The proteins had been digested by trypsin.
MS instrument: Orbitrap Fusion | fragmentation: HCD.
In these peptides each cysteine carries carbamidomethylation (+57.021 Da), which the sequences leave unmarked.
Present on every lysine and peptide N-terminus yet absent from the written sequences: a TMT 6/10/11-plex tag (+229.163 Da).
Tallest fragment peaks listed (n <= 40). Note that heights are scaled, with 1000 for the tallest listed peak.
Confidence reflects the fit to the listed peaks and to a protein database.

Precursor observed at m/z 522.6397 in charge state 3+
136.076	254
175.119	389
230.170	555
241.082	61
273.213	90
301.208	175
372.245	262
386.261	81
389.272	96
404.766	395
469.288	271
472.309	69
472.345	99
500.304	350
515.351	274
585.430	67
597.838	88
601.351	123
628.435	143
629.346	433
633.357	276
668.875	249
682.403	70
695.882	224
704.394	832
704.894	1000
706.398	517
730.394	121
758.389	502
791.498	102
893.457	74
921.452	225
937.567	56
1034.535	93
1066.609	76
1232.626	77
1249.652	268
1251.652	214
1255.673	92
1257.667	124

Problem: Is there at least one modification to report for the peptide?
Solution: No modification to report.

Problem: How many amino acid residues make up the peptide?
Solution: It contains 9 residues.

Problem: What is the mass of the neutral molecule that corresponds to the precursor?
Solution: 1564.897 Da; that is (m/z − 1.00728) times 3.

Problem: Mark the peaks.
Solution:
  175.119 y1
  404.766 y4++
  937.567 y5
  469.288 y5++
  1066.609 y6
  597.838 y7++
  633.357 y8++
  301.208 b1
  372.245 b2
  500.304 b3
  629.346 b4
  758.389 b5
  921.452 b6
  1034.535 b7
  515.351 y2-NH3
  628.435 y3-NH3
  791.498 y4-NH3
  273.213 a1
  472.309 a3
  601.351 a4
  730.394 a5
  893.457 a6
  136.076 imm Y
  230.170 intact tag

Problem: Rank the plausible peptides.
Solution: AAQEEYIKR
Probability correct: 99%

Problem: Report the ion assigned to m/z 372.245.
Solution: Peak m/z 372.245 -> b2: the first 2 residues (AA), charge 1+.